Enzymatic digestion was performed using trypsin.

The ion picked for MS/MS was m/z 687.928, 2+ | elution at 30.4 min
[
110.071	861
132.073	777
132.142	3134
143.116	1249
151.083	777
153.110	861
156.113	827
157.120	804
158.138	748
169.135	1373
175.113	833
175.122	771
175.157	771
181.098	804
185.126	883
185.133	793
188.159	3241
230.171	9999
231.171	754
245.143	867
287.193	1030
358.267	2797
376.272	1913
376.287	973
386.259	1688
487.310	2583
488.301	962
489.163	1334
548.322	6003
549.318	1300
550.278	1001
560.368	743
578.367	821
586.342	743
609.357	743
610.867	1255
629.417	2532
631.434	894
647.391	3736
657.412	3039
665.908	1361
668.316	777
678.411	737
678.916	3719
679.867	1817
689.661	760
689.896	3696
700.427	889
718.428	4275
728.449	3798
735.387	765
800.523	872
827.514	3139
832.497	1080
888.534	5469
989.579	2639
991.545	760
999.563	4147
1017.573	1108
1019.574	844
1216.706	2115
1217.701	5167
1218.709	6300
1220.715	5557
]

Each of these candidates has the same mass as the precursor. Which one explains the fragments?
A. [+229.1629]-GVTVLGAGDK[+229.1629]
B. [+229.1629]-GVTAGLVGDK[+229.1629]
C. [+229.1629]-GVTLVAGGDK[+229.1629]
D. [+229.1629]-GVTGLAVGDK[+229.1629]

[+229.1629]-GVTGLAVGDK[+229.1629] (D). Looking at matched b and y ions, we get 9 for A, 11 for B, 9 for C and 13 for D.

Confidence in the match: 90%
Labelled peaks: 376.272 y1, 548.322 y3, 647.391 y4, 718.428 y5, 888.534 y7, 989.579 y8, 287.193 b1, 386.259 b2, 487.310 b3, 657.412 b5, 728.449 b6, 827.514 b7, 999.563 b9, 358.267 a2, 629.417 a5, 678.916 prec-H2O++, 230.171 tag ion